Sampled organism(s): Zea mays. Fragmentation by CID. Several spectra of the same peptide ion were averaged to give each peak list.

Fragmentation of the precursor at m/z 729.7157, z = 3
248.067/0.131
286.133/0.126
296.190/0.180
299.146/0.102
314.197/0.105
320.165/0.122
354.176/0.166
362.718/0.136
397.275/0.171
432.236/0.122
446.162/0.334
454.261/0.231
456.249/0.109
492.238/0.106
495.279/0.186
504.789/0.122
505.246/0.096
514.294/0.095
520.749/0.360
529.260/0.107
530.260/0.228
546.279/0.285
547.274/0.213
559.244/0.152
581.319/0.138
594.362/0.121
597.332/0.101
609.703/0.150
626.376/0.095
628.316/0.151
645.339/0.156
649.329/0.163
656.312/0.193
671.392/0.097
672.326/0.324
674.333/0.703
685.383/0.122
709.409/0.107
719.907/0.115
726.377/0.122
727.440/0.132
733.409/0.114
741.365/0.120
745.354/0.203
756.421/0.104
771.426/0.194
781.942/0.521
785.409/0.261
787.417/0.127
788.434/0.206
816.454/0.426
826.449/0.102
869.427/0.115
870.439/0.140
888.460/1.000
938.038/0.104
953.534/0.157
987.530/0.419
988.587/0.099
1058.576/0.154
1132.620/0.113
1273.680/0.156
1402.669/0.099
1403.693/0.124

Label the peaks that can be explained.
432.236 → y4+
546.279 → y5+ +N
674.333 → y6+ +Q
787.417 → y7+ +L
888.460 → y8+ +T
987.530 → y9+ +V
446.162 → b4+
559.244 → b5+ +L
672.326 → b6+ +L
785.409 → b7+ +L
248.067 → a2+
286.133 → int LDG
296.190 → int VTL-H2O
314.197 → int VTL
397.275 → int VALL
547.274 → y5+ isotope

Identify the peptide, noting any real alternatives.
DC(cam)VALLLESGAAVTLQNLDGK, 99%

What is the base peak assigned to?
m/z 888.460 corresponds to y8+, i.e. the last 8 residues (TLQNLDGK), charge 1+.

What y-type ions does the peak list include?
y4, y5, y6, y7, y8 and y9.

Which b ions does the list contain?
b4, b5, b6 and b7.